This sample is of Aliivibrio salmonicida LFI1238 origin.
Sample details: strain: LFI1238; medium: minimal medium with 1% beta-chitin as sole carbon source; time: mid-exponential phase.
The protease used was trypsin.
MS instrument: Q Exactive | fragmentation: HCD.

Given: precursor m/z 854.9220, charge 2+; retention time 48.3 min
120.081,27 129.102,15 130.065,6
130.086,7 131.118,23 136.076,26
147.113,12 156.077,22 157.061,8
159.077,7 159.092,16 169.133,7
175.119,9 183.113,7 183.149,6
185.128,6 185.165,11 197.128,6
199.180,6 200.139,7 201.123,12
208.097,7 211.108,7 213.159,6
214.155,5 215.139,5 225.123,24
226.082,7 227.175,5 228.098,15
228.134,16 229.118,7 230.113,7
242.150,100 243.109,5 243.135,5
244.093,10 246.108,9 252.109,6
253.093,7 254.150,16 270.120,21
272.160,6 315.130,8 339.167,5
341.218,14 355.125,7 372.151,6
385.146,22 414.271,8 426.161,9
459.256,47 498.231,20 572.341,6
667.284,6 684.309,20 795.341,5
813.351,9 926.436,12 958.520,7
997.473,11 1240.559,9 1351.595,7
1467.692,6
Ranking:
- IQVQNEALEWLDNH - 0.99
Modified residues: none
Monoisotopic mass: 1707.8216 Da
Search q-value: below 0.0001
Organism: Aliivibrio salmonicida
Fragment ions: {"156.077": "y1", "270.120": "y2", "385.146": "y3", "498.231": "y4", "684.309": "y5", "813.351": "y6", "926.436": "y7", "997.473": "y8", "1240.559": "y10", "1467.692": "y12", "242.150": "b2", "341.218": "b3", "252.109": "y2-18", "253.093": "y2-17", "667.284": "y5-17", "795.341": "y6-18", "1351.595": "y11-17", "225.123": "b2-17", "214.155": "a2", "185.128": "int. AL", "200.139": "int. QV-28", "201.123": "int. LD-28", "215.139": "int. LE-28", "226.082": "int. NE-18", "228.134": "int. QV", "229.118": "int. LD", "243.109": "int. QN", "243.135": "int. LE", "244.093": "int. NE", "315.130": "int. NEA", "372.151": "int. QNE", "159.092": "W immonium"}
Probably mixed in: GTIFWM[Oxidation]DSLAIPSGAK, 2+, precursor 855.43. Ions: y1 147.113, b2 159.077, b3 272.160, y5 459.256, y6 572.341, y10 958.520